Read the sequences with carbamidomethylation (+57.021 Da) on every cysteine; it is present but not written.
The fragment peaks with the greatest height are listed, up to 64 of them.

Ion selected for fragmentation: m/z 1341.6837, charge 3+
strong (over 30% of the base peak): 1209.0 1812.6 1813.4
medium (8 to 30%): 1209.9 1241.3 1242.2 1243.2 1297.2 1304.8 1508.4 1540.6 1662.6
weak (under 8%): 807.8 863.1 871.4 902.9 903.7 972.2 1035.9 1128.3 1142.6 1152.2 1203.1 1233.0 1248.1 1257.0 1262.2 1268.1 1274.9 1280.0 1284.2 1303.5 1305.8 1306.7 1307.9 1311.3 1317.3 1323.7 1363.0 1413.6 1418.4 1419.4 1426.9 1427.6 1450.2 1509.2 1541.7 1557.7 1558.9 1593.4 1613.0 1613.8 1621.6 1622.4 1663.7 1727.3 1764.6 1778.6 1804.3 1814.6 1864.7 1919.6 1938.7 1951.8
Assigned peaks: 1613.8 -> y(15) | 1426.9 -> y(26)²⁺ | 1508.4 -> y(27)²⁺ +Y | 1557.7 -> y(28)²⁺ +V | 1812.6 -> y(33)²⁺ | 1209.0 -> y(33)³⁺ | 1919.6 -> y(35)²⁺ +DV | 1540.6 -> b(14) | 1938.7 -> b(36)²⁺ | 1662.6 -> y(30)-H2O²⁺ | 1541.7 -> b(14) 13C
Candidate: AIDVPGQVQVYELQPSNLEAEQPLQEIMGAVVADKDK with an M+1 precursor (0.45) / AIDVPGQVQ(deam)VYELQPSNLEAEQPLQEIMGAVVADKDK (0.25) / AIDVPGQ(deam)VQVYELQPSNLEAEQPLQEIMGAVVADKDK (0.10)
Neutral mass: 4022.029 Da (M+1 peak)

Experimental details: Digestion was done with trypsin. Method used for fragmentation: CID. Fragment masses are of low resolution, good to about 0.5 m/z.